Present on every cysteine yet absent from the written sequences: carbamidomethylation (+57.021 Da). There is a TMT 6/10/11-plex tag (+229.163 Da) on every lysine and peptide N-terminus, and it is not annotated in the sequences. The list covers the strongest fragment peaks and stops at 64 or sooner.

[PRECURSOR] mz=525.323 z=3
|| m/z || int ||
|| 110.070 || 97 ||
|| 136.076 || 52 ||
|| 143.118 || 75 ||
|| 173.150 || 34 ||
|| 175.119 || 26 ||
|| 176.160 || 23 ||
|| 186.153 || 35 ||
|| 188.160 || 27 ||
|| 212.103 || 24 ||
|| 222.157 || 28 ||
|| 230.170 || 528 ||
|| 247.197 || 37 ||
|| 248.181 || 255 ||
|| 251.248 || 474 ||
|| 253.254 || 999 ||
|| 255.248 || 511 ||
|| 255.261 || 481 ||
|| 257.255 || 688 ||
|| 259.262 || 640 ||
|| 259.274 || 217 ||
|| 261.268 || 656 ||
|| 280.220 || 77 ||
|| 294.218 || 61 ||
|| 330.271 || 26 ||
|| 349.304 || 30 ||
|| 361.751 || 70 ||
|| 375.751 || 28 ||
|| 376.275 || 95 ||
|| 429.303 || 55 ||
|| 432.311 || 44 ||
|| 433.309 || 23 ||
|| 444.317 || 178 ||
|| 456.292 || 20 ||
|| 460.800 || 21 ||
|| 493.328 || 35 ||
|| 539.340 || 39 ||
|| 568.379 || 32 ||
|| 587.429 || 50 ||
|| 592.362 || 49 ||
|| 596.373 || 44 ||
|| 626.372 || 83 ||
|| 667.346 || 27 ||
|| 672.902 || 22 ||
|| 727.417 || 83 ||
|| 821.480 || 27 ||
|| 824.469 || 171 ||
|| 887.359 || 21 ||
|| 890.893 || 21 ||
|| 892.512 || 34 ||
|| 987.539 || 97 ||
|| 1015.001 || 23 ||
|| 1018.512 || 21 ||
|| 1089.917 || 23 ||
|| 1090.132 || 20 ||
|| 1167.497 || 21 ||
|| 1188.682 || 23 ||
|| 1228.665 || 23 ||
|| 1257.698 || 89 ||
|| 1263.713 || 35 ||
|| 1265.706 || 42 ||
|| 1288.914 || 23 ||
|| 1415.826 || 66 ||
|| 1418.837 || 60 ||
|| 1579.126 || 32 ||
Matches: {"KYPTSYK": 0.90}
Monoisotopic mass: 1572.9484 Da
Share of listed intensity explained: 16%
Backbone bonds with an ion: 6 of 6
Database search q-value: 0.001
From protein: Uncharacterized protein (MGAL_10B081893, A0A8B6C383)
Position in protein: 265-271
Measured neutral mass: 1572.947 Da
Peaks accounted for:
376.275: y1 +K
539.340: y2 +Y
626.372: y3 +S
727.417: y4 +T
824.469: y5 +P
987.539: y6 +Y
587.429: b1 +K
294.218: b1^2+
375.751: b2^2+ +Y
136.076: Y immonium
230.170: cleaved tag

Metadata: The biological source of the sample is Mytilus galloprovincialis. Recorded for this sample: material: oocytes; multiplexed conditions: seawater control, DMSO 1.5 M, ethylene glycol 1.5 M, each cryoprotectant with flash freezing or monitored slow freezing; fraction: 7. The protein sample was treated with trypsin for digestion. The instrument was LTQ Orbitrap Elite.